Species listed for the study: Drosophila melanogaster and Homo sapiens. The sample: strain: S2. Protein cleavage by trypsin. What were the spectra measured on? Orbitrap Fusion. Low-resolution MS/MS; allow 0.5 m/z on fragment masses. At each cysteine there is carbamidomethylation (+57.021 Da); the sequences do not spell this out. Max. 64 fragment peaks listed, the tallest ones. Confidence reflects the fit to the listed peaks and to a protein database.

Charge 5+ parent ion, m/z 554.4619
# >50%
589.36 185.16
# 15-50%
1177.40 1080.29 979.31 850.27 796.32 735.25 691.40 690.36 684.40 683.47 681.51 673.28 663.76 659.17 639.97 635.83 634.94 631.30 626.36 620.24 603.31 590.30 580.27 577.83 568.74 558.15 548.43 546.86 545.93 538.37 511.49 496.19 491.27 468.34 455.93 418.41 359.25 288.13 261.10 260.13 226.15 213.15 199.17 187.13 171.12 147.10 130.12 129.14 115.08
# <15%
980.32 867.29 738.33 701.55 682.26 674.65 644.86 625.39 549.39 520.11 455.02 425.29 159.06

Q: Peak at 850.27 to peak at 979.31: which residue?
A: gap=129.04; residue=glutamate (E); residue mass=129.04

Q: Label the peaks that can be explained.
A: 147.10 is y1 +K | 491.27 is y4 +SKE | 620.24 is y5 +E | 735.25 is y6 +D | 850.27 is y7 +D | 979.31 is y8 +E | 1080.29 is y9 +T | 1177.40 is y10 +P | 589.36 is y10(2+) | 468.34 is y12(3+) +PQ | 213.15 is b2 +VL | 568.74 is b9(2+) | 626.36 is b10(2+) +D | 796.32 is b13(2+) +DPQ | 129.14 is y1-18 | 690.36 is b6-18 | 185.16 is a2 | 159.06 is immonium W | 691.40 is b6-18 isotope | 980.32 is y8 isotope

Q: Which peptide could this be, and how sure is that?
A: VLTWAHYHKDDPQPTEDDESKEK (99%)

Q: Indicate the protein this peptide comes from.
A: GEO01111p1 (SkpA, O77430, Drosophila melanogaster), residues 57 to 79.

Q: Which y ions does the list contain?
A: y1, y4, y5, y6, y7, y8, y9, y10 and y12.